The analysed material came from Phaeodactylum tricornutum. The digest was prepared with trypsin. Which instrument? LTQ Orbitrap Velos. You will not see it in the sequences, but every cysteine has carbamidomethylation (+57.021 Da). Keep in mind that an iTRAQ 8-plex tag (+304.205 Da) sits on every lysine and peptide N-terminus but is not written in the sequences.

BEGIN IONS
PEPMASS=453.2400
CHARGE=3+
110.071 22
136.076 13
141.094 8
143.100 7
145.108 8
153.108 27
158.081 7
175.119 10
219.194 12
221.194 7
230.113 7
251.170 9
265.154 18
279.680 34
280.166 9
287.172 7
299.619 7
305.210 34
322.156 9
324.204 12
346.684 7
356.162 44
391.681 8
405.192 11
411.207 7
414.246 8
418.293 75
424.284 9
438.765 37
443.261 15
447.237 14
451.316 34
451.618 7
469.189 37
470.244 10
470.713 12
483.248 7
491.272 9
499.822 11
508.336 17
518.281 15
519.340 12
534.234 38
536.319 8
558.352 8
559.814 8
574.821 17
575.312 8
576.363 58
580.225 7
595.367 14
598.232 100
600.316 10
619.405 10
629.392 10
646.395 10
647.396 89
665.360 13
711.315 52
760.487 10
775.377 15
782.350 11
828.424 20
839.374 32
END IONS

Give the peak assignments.
175.119: y1 +R
322.156: y2 +M(ox)
469.189: y3 +M(ox)
598.232: y4 +E
299.619: y4++
711.315: y5 +L
356.162: y5++
782.350: y6 +A
391.681: y6++
839.374: y7 +G
470.713: y8++ +T
418.293: b1 +L
519.340: b2 +T
576.363: b3 +G
647.396: b4 +A
760.487: b5 +L
405.192: y3-CH4SO
534.234: y4-CH4SO
580.225: y4-H2O
775.377: y7-CH4SO
558.352: b3-H2O
629.392: b4-H2O
619.405: a4
447.237: prec-H2O+++
230.113: int TGA
305.210: intact tag

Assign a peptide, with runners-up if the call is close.
LTGALEM(ox)M(ox)R
Confidence in the match: 99%